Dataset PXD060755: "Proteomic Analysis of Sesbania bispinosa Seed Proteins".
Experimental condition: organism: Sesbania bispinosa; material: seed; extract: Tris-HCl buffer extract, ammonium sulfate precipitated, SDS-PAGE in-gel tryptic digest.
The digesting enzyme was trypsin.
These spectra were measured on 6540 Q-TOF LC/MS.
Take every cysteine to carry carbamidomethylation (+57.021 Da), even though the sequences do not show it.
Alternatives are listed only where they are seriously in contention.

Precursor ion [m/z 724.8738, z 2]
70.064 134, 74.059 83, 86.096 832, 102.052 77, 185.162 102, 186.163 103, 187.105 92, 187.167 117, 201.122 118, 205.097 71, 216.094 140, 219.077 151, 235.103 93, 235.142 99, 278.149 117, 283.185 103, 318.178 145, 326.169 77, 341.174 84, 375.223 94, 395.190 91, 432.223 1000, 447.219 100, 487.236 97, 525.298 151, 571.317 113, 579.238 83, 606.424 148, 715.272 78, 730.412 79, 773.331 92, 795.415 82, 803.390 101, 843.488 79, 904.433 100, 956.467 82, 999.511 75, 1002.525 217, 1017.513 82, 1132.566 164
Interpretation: FGLEGGETLIPGMK, 0.75; alternatively FGLEGAESLIPGMK, 0.15
Another sequence also explains some of the peaks.
Precursor neutral mass: 1447.733 Da
Fragment ions (best match):
70.064 → immonium P
74.059 → immonium T
86.096 → immonium L/I
102.052 → immonium E
205.097 → b2
278.149 → y2
318.178 → b3
432.223 → y4
447.219 → b4
773.331 → b8-H2O
904.433 → b9
999.511 → b10-H2O
1002.525 → y10
1017.513 → b10